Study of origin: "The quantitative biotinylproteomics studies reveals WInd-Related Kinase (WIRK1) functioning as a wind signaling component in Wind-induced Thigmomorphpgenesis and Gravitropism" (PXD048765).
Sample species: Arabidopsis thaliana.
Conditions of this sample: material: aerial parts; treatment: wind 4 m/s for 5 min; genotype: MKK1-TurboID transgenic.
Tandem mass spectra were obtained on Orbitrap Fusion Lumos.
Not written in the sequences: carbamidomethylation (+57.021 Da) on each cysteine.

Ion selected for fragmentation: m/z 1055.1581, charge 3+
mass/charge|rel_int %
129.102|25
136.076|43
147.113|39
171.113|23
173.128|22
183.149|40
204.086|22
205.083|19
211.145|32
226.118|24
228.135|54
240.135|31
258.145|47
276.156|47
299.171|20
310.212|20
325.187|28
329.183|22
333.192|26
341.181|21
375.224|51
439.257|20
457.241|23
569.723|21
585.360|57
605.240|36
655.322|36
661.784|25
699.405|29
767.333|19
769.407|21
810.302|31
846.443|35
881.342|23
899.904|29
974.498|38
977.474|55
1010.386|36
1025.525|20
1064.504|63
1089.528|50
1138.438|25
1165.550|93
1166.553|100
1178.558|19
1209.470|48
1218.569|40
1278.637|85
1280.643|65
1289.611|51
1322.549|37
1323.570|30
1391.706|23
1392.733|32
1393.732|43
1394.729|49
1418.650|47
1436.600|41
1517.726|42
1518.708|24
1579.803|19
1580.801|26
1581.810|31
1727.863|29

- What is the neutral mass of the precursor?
  Take the m/z, subtract 1.00728, multiply what remains by 3, and you get 3162.452 Da.

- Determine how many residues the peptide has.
  30 residues in total.

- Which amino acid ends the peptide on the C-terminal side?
  Residue: lysine (K).

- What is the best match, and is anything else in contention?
  AM[Oxidation]SEM[Oxidation]VEAEGAAINPIVEAEDGAM[Oxidation]NPIVEK
Reliability: 0.99
Alternative assignments: none in contention

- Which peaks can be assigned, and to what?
  129.102 [y1-H2O], 147.113 [y1], 258.145 [y2-H2O], 276.156 [y2], 299.171 [internal AIN], 310.212 [internal PIV], 325.187 [internal INP], 375.224 [y3], 439.257 [internal PIVE], 585.360 [y5], 699.405 [y6], 810.302 [b7], 846.443 [y7], 881.342 [b8], 974.498 [y9], 1010.386 [b9], 1025.525 [y10-CH4SO], 1089.528 [y10], 1138.438 [b11], 1209.470 [b12], 1218.569 [y11], 1289.611 [y12], 1322.549 [b13], 1323.570 [b13 13C], 1418.650 [y13], 1436.600 [b14], 1517.726 [y14], 1518.708 [y14 13C], 1727.863 [y16]

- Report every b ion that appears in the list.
  b7, b8, b9, b11, b12, b13 and b14.